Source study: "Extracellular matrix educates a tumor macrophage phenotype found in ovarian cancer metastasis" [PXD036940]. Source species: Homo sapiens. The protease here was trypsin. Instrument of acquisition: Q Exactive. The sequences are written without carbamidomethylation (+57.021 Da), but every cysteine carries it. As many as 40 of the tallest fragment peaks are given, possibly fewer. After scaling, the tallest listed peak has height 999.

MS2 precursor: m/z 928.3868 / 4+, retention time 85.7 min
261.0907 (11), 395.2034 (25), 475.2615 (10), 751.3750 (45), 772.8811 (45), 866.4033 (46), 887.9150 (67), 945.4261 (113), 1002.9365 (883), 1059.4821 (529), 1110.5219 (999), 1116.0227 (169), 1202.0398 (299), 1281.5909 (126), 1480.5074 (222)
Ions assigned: y13++ at 772.88, y15++ +DD at 887.92, y16++ +D at 945.43, y17++ +D at 1002.94, y18++ +L at 1059.48, y19++ +L at 1116.02, y21++ +GD at 1202.04, b2 +ME at 261.09, b15 at 1480.51
Suggested sequence: MESEGGADDSAEEGDLLDDDDNEDRGDDQLELIK (prob. 60%); or anything else (prob. 40%)